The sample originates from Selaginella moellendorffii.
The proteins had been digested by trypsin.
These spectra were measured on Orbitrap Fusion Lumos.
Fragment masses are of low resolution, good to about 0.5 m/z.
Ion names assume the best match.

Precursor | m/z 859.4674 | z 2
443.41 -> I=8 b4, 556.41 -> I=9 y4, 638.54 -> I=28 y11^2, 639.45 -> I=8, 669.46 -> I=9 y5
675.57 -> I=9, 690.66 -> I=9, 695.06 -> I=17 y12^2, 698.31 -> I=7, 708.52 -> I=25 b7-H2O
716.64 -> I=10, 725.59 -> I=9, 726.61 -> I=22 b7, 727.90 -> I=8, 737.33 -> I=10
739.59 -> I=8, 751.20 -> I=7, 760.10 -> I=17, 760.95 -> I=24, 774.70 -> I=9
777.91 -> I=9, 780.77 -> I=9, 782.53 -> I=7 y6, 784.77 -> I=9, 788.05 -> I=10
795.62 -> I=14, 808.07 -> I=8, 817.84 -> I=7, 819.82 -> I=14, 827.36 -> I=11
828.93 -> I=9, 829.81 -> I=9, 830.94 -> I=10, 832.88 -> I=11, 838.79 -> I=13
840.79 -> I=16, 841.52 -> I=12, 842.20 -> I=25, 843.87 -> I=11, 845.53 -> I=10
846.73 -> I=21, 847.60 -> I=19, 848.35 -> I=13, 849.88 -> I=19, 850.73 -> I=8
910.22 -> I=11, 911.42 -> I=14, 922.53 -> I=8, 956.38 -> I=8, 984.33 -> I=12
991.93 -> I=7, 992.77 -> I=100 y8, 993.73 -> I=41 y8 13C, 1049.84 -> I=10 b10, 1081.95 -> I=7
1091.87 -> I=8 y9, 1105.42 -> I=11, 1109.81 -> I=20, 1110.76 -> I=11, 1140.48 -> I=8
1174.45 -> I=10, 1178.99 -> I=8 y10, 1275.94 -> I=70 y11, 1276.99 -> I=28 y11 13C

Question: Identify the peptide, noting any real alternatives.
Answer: SLELPSVPIILSM[Oxidation]M[Oxidation]R (99%)

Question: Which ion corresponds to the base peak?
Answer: For m/z 992.77, the assignment is y8: the last 8 residues (PIILSMMR), charge 1+.

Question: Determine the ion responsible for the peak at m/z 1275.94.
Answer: Assignment for m/z 1275.94: y11, i.e. the last 11 residues (PSVPIILSMMR), charge 1+.